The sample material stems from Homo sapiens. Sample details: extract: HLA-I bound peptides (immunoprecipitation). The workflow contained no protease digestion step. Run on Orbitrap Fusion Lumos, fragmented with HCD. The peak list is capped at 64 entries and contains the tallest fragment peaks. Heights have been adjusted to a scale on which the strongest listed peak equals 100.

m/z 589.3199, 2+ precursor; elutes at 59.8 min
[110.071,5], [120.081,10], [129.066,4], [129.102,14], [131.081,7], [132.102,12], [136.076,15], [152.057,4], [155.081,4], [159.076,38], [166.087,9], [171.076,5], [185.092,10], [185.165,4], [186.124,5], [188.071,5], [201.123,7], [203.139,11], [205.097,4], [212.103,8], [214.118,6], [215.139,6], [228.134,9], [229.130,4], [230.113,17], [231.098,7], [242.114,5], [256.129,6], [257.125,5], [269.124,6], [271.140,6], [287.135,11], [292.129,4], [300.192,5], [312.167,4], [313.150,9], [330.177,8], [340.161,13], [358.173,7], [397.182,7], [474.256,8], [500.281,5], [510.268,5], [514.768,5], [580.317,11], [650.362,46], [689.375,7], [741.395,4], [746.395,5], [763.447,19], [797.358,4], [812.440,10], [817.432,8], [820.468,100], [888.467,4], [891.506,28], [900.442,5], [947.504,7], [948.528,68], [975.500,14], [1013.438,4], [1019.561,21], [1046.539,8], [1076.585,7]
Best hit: TGAGAGLGRAYAL
Confidence in the match: 0.99
Chemical formula: C51H84N16O16; Precursor mass error: +0.1 ppm; Explained intensity: 73%; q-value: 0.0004; Protein: Peroxisomal multifunctional enzyme type 2 (HSD17B4, P51659); Measured neutral mass: 1176.625 Da
Fragment annotation:
  129.066 int GA
  131.081 a2
  132.102 y1
  136.076 Imm-Y
  159.076 b2
  203.139 y2
  212.103 b3-H2O
  228.134 int GLG
  230.113 b3
  257.125 int GAGA
  269.124 b4-H2O
  287.135 b4
  330.177 a5
  340.161 b5-H2O
  358.173 b5
  397.182 b6-H2O
  510.268 b7-H2O
  514.768 b12-H2O++
  580.317 prec-H2O++
  650.362 y6
  741.395 b9
  763.447 y7
  812.440 b10
  820.468 y8
  891.506 y9
  947.504 a11
  948.528 y10
  975.500 b11
  1019.561 y11
  1046.539 b12
  1076.585 y12